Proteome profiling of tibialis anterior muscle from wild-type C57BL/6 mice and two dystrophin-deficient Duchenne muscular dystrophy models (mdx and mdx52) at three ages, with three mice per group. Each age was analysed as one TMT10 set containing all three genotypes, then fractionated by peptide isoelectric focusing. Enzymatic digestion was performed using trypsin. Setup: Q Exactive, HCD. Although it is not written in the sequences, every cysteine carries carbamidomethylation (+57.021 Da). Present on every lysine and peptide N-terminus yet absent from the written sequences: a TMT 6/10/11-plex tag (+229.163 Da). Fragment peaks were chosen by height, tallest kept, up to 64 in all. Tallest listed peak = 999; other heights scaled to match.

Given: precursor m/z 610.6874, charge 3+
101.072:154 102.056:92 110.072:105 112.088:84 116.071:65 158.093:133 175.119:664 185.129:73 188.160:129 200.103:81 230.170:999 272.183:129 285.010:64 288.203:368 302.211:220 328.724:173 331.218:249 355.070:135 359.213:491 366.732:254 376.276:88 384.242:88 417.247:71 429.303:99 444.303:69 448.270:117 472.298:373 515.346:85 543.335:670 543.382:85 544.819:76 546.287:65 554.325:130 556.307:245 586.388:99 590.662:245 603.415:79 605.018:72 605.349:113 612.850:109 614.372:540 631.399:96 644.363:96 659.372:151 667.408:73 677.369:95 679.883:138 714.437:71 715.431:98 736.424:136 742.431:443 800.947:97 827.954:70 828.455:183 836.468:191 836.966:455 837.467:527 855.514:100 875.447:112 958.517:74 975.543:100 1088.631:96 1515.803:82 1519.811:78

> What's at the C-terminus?
That is arginine (R).

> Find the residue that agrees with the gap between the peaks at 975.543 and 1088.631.
Taking the difference yields 113.088, in agreement with leucine or isoleucine (L/I), residue mass 113.084.

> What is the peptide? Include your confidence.
* ELAAQLNEEAKR: very strong

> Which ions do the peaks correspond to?
101.072,imm. Q
102.056,imm. E
112.088,imm. R-NH3
158.093,y1-NH3
175.119,y1
185.129,int(LA)
200.103,int(AQ)
230.170,whole tag
302.211,y3 2+
331.218,a1
359.213,b1
366.732,y4 2+
429.303,int(AK)
444.303,a2
472.298,b2
543.335,b3
544.819,y7 2+
586.388,y3-NH3
603.415,y3
605.018,p-NH3 3+
605.349,p-NH3 3+ M+1
614.372,b4
644.363,y9 2+
679.883,y10 2+
714.437,a5
715.431,y4-NH3
736.424,y11 2+
742.431,b5
855.514,b6
958.517,y6-NH3
975.543,y6
1088.631,y7

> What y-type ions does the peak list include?
y1, y3, y4, y6, y7, y9, y10 and y11.

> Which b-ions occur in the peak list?
b1, b2, b3, b4, b5 and b6.

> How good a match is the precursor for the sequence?
Calc. m/z 610.6877, error -0.5 ppm.

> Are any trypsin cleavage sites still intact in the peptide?
1; cleavage was missed after K11.